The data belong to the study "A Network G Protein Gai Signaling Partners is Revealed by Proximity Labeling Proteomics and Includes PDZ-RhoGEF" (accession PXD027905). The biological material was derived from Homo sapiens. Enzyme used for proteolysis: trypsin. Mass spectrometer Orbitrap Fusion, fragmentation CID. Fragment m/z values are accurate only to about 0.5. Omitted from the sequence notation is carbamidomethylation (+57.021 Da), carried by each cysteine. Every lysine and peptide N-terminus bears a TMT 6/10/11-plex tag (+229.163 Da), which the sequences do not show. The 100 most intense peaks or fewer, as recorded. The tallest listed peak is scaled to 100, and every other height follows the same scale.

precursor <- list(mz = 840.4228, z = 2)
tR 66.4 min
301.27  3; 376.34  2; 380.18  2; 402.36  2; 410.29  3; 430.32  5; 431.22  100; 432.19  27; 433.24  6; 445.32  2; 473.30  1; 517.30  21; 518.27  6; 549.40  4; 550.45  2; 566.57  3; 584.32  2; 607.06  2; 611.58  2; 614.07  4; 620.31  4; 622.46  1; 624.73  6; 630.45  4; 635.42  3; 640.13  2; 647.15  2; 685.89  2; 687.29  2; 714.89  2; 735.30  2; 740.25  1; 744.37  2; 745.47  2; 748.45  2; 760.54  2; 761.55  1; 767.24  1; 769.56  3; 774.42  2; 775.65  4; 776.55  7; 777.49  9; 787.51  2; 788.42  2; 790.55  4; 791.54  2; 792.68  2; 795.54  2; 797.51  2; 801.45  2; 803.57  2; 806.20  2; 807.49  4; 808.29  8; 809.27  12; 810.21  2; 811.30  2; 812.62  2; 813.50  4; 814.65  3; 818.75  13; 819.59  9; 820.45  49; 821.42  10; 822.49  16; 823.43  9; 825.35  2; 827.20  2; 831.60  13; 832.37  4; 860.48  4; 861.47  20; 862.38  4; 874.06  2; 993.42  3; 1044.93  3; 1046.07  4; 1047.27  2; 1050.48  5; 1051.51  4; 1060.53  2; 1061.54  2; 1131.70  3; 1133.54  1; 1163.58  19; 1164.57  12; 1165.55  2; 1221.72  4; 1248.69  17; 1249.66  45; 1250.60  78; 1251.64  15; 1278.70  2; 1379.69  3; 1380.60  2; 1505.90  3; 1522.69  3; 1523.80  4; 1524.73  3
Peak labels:
* 517.30 = b3
* 1163.58 = y12
* 831.60 = parent-H2O 2+
* 1164.57 = y12 isotope
* 518.27 = b3 isotope
* 1050.48 = y11
* 1051.51 = y11 isotope
* 620.31 = y6
* 630.45 = b4
* 549.40 = y5
* 301.27 = b1
* 1131.70 = b10
* 1505.90 = b14
* 1379.69 = y14
* 993.42 = y10
* 402.36 = b2
* 1278.70 = y13
* 687.29 = b5
* 1380.60 = y14 isotope
Proposed sequence: ATDLGGTSQAGTSQ[+0.9840]R - favoured